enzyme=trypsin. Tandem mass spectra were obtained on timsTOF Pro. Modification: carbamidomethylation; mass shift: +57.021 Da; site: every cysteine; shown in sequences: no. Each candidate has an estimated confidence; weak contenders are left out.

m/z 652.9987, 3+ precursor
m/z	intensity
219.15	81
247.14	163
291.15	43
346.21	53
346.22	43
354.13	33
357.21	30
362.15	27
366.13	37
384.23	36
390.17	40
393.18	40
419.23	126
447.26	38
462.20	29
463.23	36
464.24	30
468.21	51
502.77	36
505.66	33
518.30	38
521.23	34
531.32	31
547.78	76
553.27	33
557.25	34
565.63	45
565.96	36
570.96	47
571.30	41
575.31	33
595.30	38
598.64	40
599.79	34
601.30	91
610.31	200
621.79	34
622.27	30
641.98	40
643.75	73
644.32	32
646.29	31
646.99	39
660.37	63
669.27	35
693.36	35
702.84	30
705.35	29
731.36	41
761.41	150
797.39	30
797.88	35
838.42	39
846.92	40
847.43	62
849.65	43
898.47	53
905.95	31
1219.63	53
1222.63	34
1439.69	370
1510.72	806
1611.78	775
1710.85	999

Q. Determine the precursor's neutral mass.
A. Mass (neutral) 1955.974 Da, computed as (m/z − 1.00728) × 3.

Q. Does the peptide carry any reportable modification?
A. Nope.

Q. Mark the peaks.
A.
mz,ion
531.32,y4
660.37,y5 +E
761.41,y6 +T
898.47,y7 +H
1219.63,y10 +SYA
610.31,y10^2
1439.69,y12 +GY
1510.72,y13 +A
1611.78,y14 +T
1710.85,y15 +V
570.96,y15^3
247.14,b2 +FV
346.22,b3 +V
447.26,b4 +T
518.30,b5 +A
601.30,y10-18^2
797.39,y14-18^2
797.88,y14-17^2
846.92,y15-18^2
219.15,a2
646.99,precursor-18^3
357.21,internal IKD
393.18,internal TAGY

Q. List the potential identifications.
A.
1) FVVTAGYSYAHTEIKDR (confidence 99%)